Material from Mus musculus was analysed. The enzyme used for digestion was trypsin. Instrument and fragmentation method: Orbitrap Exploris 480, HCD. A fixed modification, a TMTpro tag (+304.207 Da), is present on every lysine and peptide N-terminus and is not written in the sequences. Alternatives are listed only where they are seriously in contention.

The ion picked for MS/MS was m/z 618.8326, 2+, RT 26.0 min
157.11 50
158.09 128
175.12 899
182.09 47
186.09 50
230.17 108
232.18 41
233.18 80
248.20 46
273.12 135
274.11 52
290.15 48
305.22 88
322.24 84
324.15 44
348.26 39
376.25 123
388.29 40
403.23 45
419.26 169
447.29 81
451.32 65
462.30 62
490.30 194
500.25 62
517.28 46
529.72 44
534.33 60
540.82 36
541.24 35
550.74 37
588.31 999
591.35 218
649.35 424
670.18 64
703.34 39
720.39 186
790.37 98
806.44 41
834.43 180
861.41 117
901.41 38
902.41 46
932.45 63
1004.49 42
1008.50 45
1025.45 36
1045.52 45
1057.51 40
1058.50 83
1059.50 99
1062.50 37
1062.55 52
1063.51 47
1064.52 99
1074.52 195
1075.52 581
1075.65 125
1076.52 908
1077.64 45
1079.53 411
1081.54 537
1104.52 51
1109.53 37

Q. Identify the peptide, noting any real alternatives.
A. AASDANLDR (0.99)

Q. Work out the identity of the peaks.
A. 175.12 (y_1), 290.15 (y_2), 403.23 (y_3), 517.28 (y_4), 588.31 (y_5), 703.34 (y_6), 790.37 (y_7), 861.41 (y_8), 376.25 (b_1), 447.29 (b_2), 534.33 (b_3), 649.35 (b_4), 720.39 (b_5), 834.43 (b_6), 1062.55 (b_8), 157.11 (y_1-H2O), 158.09 (y_1-NH3), 273.12 (y_2-NH3), 500.25 (y_4-NH3), 1045.52 (b_8-NH3), 348.26 (a_1), 806.44 (a_6), 186.09 (int AN), 274.11 (int ASD), 305.22 (intact tag)

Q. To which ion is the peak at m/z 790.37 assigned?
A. Peak at m/z 790.37, assigned y_7: the last 7 residues (SDANLDR), charge 1+.

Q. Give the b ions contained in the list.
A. b1, b2, b3, b4, b5, b6 and b8.